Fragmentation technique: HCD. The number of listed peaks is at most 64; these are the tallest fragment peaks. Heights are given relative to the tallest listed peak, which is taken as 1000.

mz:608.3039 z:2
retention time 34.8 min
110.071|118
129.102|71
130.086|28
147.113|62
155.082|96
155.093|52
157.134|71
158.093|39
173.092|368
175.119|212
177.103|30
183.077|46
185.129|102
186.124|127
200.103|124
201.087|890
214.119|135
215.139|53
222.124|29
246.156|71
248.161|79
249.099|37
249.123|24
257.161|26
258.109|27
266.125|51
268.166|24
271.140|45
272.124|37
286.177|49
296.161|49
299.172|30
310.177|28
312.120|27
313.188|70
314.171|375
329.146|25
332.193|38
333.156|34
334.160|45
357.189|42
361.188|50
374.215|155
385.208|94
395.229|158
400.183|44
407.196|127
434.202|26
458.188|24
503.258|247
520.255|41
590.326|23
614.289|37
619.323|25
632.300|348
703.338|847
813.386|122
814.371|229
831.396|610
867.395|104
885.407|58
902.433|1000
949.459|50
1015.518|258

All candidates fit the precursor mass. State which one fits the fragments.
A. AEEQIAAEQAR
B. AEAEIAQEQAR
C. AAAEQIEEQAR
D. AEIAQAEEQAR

It's D: AEIAQAEEQAR.

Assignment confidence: high
Annotation: internal-IA-CO at 157.134, y1-NH3 at 158.093, a2 at 173.092, y1 at 175.119, b2-H2O at 183.077, internal-IA at 185.129, internal-AQ at 200.103, b2 at 201.087, y2 at 246.156, internal-EQ at 258.109, internal-AQA at 271.140, a3 at 286.177, b3-H2O at 296.161, internal-IAQ at 313.188, b3 at 314.171, internal-QAE at 329.146, y3-NH3 at 357.189, y3 at 374.215, b4 at 385.208, internal-AQAE at 400.183, y7-H2O++ at 407.196, internal-QAEE at 458.188, y4 at 503.258, y5-H2O at 614.289, y5 at 632.300, y6 at 703.338, y7-H2O at 813.386, y7-NH3 at 814.371, y7 at 831.396, y8-NH3 at 885.407, y8 at 902.433, y9 at 1015.518